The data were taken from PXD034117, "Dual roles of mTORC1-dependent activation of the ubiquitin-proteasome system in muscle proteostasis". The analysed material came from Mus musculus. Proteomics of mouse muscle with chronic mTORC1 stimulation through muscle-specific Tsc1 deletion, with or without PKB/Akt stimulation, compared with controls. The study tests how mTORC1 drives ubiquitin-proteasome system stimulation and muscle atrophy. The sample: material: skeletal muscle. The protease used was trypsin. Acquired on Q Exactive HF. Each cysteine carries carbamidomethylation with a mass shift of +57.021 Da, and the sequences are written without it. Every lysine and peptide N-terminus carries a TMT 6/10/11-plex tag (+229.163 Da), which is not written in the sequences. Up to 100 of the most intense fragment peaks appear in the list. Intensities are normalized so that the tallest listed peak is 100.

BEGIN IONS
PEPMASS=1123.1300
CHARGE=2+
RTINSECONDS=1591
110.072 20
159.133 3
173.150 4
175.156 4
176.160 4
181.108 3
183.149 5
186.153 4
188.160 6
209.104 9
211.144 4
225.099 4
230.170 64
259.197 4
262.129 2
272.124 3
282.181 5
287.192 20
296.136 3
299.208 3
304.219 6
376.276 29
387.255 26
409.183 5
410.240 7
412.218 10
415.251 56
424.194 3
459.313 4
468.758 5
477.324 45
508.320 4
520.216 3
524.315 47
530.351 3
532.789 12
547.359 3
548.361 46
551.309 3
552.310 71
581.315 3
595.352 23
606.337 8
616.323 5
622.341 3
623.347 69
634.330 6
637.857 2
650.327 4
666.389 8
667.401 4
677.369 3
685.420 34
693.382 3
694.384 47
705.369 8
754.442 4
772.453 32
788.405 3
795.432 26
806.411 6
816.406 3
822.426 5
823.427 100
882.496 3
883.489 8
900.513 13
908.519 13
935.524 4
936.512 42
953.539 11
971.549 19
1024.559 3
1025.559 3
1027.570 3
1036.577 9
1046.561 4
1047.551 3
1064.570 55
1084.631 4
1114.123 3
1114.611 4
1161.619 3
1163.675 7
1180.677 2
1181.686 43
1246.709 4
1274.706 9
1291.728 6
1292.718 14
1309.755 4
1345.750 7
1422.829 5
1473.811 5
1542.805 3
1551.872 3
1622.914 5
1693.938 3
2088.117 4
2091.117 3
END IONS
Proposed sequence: GQHAAEIQPLAQSHATK - 99%
Formula: C92[13C]8H163N27[15N]2O29
Theoretical neutral mass: 2244.2381 Da
Precursor error: +3.3 ppm
Matched intensity: 89%
Backbone bonds with an ion: 16 of 16
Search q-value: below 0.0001
Species: Mus musculus
Residues the ladder does not order: none
Fragment ions:
- 823.427: b6
- 552.310: b3
- 623.347: b4
- 230.170: intact tag
- 415.251: b2
- 1064.570: b8
- 694.384: b5
- 524.315: a3
- 548.361: y3
- 477.324: y2
- 1181.686: y9
- 936.512: b7
- 685.420: y4
- 772.453: y5
- 376.276: y1
- 387.255: a2
- 795.432: a6
- 595.352: a4
- 110.072: imm(H)
- 287.192: b1
- 971.549: y7
- 1292.718: y10-NH3
- 908.519: a7
- 900.513: y6
- 532.789: b8²⁺
- 953.539: y7-H2O
- 1036.577: a8
- 209.104: internal HA
- 1274.706: b10
- 666.389: a5
- 883.489: y6-NH3
- 410.240: internal QPLA
- 1163.675: y9-H2O
- 1345.750: b11
- 634.330: internal PLAQSH
- 1291.728: y10-H2O
- 183.149: internal PL-CO
- 1422.829: y11
- 1473.811: b12
- 1622.914: y13
- 409.183: internal HAAE
- 282.181: internal PLA
- 1046.561: b8-H2O
- 1309.755: y10
- 225.099: internal SH
- 754.442: y5-H2O
- 259.197: a1
- 1246.709: a10
- 211.144: internal PL
- 1084.631: y8
- 1114.611: precursor-NH3²⁺
- 459.313: y2-H2O
- 1161.619: b9
- 1047.551: b8-NH3
- 424.194: internal AQSH
- 882.496: y6-H2O
- 272.124: internal AAE
- 296.136: internal SHA
- 1551.872: y12
- 581.315: b9²⁺
- 181.108: internal HA-CO
- 530.351: y3-H2O
- 1693.938: y14
- 1114.123: precursor-H2O²⁺
- 637.857: b10²⁺